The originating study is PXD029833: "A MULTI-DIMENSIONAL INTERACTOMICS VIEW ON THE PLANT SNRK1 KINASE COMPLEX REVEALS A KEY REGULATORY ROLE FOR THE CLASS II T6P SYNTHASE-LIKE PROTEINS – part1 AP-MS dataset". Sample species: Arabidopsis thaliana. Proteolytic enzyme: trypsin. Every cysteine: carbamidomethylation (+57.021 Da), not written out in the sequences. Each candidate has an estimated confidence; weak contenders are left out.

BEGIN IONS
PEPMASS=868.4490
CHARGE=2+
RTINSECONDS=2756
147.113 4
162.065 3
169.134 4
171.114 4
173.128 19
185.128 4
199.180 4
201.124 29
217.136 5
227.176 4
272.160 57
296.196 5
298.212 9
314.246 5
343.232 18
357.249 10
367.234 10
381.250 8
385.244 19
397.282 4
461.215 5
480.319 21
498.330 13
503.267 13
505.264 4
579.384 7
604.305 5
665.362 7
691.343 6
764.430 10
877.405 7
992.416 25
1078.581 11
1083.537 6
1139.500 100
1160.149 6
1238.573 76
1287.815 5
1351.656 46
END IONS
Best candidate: TVALLVFDDASTCPVK (secure, 99%)
Mods: only the fixed ones; Calculated monoisotopic mass: 1734.8862 Da; Explained intensity: 82%; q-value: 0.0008; Residues the ladder does not order: T1-V2, F7-D8, D9-A10, P14-V15
Fragment annotation: y(10) (1139.500), y(11) (1238.573), b(3) (272.160), y(12) (1351.656), b(2) (201.124), b(5)-H2O (480.319), b(4) (385.244), a(2) (173.128), y(3) (343.232), y(4) (503.267), b(5) (498.330), a(4) (357.249), b(4)-H2O (367.234), internal ALL (298.212), b(6)-H2O (579.384), y(8) (877.405), y(6) (691.343), y(5) (604.305), internal VALL (397.282), y(1) (147.113), internal LL-CO (199.180), internal LL (227.176), internal VA (171.114), internal AL (185.128)